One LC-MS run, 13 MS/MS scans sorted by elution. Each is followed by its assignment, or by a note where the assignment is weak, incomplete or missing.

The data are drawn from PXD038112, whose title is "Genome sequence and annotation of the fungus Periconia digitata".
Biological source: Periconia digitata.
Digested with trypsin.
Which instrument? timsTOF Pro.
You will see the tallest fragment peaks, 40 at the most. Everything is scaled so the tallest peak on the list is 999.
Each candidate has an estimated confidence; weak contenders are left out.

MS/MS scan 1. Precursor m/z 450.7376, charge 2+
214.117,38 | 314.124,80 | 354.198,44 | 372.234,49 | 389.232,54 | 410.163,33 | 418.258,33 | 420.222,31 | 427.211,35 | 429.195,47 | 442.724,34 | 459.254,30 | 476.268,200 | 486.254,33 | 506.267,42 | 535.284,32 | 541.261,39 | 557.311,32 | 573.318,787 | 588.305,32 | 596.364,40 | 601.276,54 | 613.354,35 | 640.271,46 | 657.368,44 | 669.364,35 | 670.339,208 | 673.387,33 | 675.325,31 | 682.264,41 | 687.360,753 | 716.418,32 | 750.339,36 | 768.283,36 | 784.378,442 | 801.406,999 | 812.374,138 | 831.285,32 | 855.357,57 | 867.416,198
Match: VNNPSELK [confident, 99%]
Elemental formula: C38H65N11O14
Protein: Catalase-peroxidase (katG, A0A9W4U6S2)
Residues the ladder does not order: E6-K8
Matched peaks:
ion	m/z
b2	214.117
y3	389.232
y4	476.268
y5	573.318
y6-NH3	670.339
y6	687.360
y7-NH3	784.378
y7	801.406

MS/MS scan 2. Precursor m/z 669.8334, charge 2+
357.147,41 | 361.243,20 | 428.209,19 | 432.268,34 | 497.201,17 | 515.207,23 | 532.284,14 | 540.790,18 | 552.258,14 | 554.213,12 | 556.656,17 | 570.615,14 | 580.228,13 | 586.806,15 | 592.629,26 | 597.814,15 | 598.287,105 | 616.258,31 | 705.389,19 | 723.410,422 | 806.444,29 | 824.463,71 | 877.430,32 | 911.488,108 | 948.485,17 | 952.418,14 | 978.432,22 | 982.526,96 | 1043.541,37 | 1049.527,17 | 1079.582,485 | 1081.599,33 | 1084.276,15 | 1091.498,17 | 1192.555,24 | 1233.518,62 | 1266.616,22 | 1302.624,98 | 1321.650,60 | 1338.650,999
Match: GSDPASTPGHALTK [confident, 99%]
Elemental formula: C56H91N17O21
Protein: S-adenosyl-L-methionine-dependent methyltransferase (PDIGIT_LOCUS8836, A0A9W4XSB4)
Residues the ladder does not order: G1-S2, P8-A11
Matched peaks:
ion	m/z
b4	357.147
y3	361.243
b6-H2O	497.201
b6	515.207
y12²⁺	597.814
b7	616.258
y7	723.410
y8-H2O	806.444
y8	824.463
y9	911.488
b11	978.432
y10	982.526
y11	1079.582
b12	1091.498
b13	1192.555

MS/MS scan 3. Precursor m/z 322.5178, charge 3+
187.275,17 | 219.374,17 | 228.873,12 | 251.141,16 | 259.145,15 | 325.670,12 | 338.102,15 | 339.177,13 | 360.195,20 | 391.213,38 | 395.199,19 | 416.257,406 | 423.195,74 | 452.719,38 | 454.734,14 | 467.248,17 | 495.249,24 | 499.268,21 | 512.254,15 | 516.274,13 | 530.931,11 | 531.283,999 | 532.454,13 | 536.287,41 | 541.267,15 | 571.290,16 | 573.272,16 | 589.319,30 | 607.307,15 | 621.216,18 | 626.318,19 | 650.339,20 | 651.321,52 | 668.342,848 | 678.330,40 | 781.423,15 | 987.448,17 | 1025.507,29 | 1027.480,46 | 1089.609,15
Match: ALIDHLQR [tentative, 60%]
Matched peaks:
ion	m/z
y5-H2O²⁺	325.670
y6²⁺	391.213
y3	416.257
y4-NH3	536.287
y5-H2O	650.339
y5-NH3	651.321
y5	668.342
y6	781.423

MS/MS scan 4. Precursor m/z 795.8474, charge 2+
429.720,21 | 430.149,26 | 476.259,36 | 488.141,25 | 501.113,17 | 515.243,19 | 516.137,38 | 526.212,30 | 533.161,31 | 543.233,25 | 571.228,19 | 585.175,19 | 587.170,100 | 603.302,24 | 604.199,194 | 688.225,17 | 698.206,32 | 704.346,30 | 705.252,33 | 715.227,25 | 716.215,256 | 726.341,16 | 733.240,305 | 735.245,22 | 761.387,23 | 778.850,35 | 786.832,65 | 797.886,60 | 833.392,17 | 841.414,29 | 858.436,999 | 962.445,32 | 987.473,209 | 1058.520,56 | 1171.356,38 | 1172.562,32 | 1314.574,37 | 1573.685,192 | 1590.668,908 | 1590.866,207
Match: DGMDNAEPGTNGVSAR [fairly confident, 90%]
Elemental formula: C61H99N21O27S
Protein: Spermatogenesis-associated protein 20-like TRX domain-containing protein (PDIGIT_LOCUS4104, A0A9W4XGR8)
Residues the ladder does not order: D1-D4, G9-R16
Matched peaks:
ion	m/z
y9²⁺	429.720
b5-NH3	516.137
b5	533.161
b6-NH3	587.170
b6	604.199
b7-H2O	715.227
b7-NH3	716.215
b7	733.240
y8	761.387
prec-H2O²⁺	786.832
y9-NH3	841.414
y9	858.436
y10	987.473
y11	1058.520
y12	1172.562
prec	1590.668

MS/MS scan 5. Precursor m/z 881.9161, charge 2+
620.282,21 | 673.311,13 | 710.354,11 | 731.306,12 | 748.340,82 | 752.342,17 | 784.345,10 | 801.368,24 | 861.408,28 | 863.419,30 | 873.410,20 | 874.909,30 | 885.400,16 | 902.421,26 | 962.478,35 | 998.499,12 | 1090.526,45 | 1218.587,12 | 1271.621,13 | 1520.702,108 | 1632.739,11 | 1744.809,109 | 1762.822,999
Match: LETNSQQTLQQGMER [confident, 99%]
Elemental formula: C70H119N23O28S
Protein: Uncharacterized protein (PDIGIT_LOCUS10346, A0A9W4XX79)
Residues the ladder does not order: L1-E2, T3-S5, G12-R15
Matched peaks:
ion	m/z
y5	620.282
b6	673.311
y6-NH3	731.306
y6	748.340
y13-NH3²⁺	752.342
b7-NH3	784.345
b7	801.368
prec-NH3²⁺	873.410
b8-NH3	885.400
b8	902.421
y8	962.478
y9	1090.526
y10	1218.587
b11	1271.621
y13	1520.702
y14-NH3	1632.739

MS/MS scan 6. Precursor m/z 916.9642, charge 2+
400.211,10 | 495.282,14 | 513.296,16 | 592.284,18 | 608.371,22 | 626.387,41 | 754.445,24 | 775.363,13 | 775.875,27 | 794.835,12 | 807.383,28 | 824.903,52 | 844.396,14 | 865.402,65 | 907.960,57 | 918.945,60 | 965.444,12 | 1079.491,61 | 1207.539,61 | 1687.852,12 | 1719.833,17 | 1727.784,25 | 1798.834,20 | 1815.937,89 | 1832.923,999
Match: IAVQTLQNTGNTTDQTK [confident, 99%]
Elemental formula: C75H129N23O30
Protein: Protein transport protein SEC31 (PDIGIT_LOCUS12318, A0A9W4XVD1)
Residues the ladder does not order: Q4-T5, T9-G10, N11-T12, T13-K17
Matched peaks:
ion	m/z
b5-H2O	495.282
b5	513.296
y5	592.284
b6-H2O	608.371
b6	626.387
b7	754.445
y14²⁺	775.363
y7	807.383
y15²⁺	824.903
prec-H2O²⁺	907.960
y9	965.444
y10	1079.491
y11	1207.539
y16	1719.833
prec	1832.923

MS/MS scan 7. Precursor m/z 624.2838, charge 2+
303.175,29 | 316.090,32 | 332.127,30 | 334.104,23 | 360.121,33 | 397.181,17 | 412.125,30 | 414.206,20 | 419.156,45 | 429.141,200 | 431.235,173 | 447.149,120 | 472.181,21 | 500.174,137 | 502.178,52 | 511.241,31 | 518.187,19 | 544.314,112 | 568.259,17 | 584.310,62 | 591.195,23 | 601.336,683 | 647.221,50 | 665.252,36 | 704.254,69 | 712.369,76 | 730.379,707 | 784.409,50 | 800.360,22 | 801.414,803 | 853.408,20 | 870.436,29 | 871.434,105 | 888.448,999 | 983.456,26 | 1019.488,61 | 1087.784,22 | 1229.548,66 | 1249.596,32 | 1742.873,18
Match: [+42.0106]-ADMSAEGIQQR [confident, 99%]
Elemental formula: C49H82N16O20S
Protein: Uncharacterized protein (PDIGIT_LOCUS14383, A0A9W4US69)
Residues the ladder does not order: A1-D2, Q10-R11
Matched peaks:
ion	m/z
y2	303.175
a3	332.127
DMS internal	334.104
b3	360.121
y3-NH3	414.206
a4	419.156
b4-H2O	429.141
y3	431.235
b4	447.149
b5-H2O	500.174
b5	518.187
y4	544.314
y5-NH3	584.310
y5	601.336
b6	647.221
b7	704.254
y6-H2O	712.369
y6	730.379
y7	801.414
y8-H2O	870.436
y8	888.448
y9	1019.488

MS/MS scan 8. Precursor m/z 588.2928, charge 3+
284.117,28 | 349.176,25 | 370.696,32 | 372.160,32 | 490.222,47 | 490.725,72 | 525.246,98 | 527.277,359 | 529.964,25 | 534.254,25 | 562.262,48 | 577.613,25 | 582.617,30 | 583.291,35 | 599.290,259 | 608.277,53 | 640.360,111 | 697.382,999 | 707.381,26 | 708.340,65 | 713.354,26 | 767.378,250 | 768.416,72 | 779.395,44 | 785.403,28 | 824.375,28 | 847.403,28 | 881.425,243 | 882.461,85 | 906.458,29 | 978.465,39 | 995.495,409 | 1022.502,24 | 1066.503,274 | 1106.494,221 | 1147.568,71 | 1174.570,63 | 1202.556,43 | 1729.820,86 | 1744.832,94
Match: SFHINPANNAGLPDAPK [confident, 99%]
Elemental formula: C78H119N23O24
Protein: Probable endonuclease LCL3 (PDIGIT_LOCUS14342, A0A9W4XR30)
Residues the ladder does not order: S1-H3, I4-N5, P6-A7, P13-K17
Matched peaks:
ion	m/z
b3	372.160
b10-NH3²⁺	525.246
y5	527.277
b11²⁺	562.262
prec-NH3³⁺	582.617
b5	599.290
y6	640.360
y7	697.382
b7	767.378
y8	768.416
b8	881.425
y9	882.461
b10	1066.503
b11-NH3	1106.494
y12-NH3	1147.568

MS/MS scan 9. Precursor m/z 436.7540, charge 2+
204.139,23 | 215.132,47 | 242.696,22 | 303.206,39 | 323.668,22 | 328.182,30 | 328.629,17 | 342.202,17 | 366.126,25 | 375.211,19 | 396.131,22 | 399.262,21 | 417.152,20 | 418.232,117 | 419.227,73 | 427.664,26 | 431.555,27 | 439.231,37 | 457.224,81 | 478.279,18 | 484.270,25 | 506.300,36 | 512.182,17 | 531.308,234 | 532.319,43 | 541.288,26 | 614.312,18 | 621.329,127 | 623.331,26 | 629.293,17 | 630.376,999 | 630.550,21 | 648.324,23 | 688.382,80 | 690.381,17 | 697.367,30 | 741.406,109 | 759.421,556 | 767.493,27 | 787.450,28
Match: LEVLDVGK [confident, 99%]
Elemental formula: C39H69N9O13
Protein: Ribose-phosphate pyrophosphokinase N-terminal domain-containing protein (PDIGIT_LOCUS15613, A0A9W4UU56)
Residues the ladder does not order: V6-K8
Matched peaks:
ion	m/z
y3	303.206
b3	342.202
y4	418.232
y5	531.308
y6	630.376
y7-H2O	741.406
y7	759.421

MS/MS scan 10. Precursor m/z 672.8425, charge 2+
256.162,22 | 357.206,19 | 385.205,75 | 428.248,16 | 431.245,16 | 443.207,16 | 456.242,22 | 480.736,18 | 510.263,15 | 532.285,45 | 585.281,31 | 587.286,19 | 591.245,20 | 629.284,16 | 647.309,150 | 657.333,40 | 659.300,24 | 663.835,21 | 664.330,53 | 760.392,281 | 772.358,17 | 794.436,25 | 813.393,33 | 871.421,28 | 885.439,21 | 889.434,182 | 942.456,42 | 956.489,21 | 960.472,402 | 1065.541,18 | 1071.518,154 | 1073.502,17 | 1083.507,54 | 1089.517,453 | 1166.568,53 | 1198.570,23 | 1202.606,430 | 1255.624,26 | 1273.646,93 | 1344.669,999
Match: AALEAELDTFHK [confident, 99%]
Elemental formula: C60H93N15O20
Protein: FAD/NAD(P)-binding domain-containing protein (PDIGIT_LOCUS12401, A0A9W4UP32)
Residues the ladder does not order: F10-H11
Matched peaks:
ion	m/z
b3	256.162
b4	385.205
a5	428.248
y3	431.245
LEAE internal	443.207
b5	456.242
y8²⁺	480.736
y4	532.285
b6	585.281
y5	647.309
prec-H2O²⁺	663.835
prec-NH3²⁺	664.330
y6	760.392
b8	813.393
y7-H2O	871.421
y7	889.434
y8-H2O	942.456
y8	960.472
y9-H2O	1071.518
y9	1089.517
b11	1198.570
y10	1202.606
y11-H2O	1255.624
y11	1273.646
prec	1344.669

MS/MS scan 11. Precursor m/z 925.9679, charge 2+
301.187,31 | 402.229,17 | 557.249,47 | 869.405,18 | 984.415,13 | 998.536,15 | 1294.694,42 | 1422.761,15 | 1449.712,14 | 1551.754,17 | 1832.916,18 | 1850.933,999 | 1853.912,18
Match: LGEEQPNTDGPVIVTPGK [fairly confident, 90%]
Elemental formula: C80H131N21O29
Protein: UNC-45/Cro1/She4 central domain-containing protein (PDIGIT_LOCUS1005, A0A9W4U428)
Residues the ladder does not order: L1-E4, P6-T8, G10-V14, P16-K18
Matched peaks:
ion	m/z
y3	301.187
y4	402.229
b5	557.249
b8	869.405
b9	984.415
y13	1294.694
y14	1422.761
b14	1449.712
prec	1850.933

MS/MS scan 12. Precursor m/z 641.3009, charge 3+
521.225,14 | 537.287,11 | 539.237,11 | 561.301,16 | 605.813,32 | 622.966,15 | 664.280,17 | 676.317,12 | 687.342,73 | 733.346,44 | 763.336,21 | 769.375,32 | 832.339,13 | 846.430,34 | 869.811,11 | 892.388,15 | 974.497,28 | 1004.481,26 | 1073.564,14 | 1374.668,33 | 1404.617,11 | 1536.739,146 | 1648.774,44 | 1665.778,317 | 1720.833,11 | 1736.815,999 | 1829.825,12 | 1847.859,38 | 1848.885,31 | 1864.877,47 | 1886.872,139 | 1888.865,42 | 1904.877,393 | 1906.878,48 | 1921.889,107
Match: GQAEYYHVQIGDEVWK [confident, 99%]
Elemental formula: C88H124N22O27
Protein: DUF427 domain-containing protein (PDIGIT_LOCUS5285, A0A9W4UBE0)
Residues the ladder does not order: G11-D12, E13-K16
Matched peaks:
ion	m/z
y9²⁺	537.287
y4	561.301
y10²⁺	605.813
y11²⁺	687.342
y6	733.346
y7	846.430
y8	974.497
y9	1073.564
y12	1536.739
y13	1665.778
y14	1736.815
y15-NH3	1847.859
y15	1864.877
prec	1921.889

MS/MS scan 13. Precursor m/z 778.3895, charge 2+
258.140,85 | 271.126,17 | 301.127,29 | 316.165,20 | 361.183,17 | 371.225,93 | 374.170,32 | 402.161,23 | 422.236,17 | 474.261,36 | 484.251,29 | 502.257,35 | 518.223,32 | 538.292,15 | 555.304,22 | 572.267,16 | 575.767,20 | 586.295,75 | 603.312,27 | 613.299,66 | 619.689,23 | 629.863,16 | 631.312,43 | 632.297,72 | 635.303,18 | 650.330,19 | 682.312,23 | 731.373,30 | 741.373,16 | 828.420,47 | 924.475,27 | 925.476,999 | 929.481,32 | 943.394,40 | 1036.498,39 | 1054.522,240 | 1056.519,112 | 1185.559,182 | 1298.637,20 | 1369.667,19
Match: SVAIMEPPVQEMPK [confident, 99%]
Elemental formula: C68H114N16O21S2
Protein: Uncharacterized protein (PDIGIT_LOCUS14935, A0A9W4XV14)
Residues the ladder does not order: S1-V2, Q10-K14
Matched peaks:
ion	m/z
b3	258.140
AIM internal	316.165
b4	371.225
IME internal	374.170
PPVQ internal	422.236
b5-H2O	484.251
b5	502.257
a6	603.312
b6-H2O	613.299
b6	631.312
y5	632.297
PPVQEM internal	682.312
y6	731.373
y7	828.420
b9	924.475
y8	925.476
y9-H2O	1036.498
y9	1054.522
y10	1185.559
y11	1298.637
y12	1369.667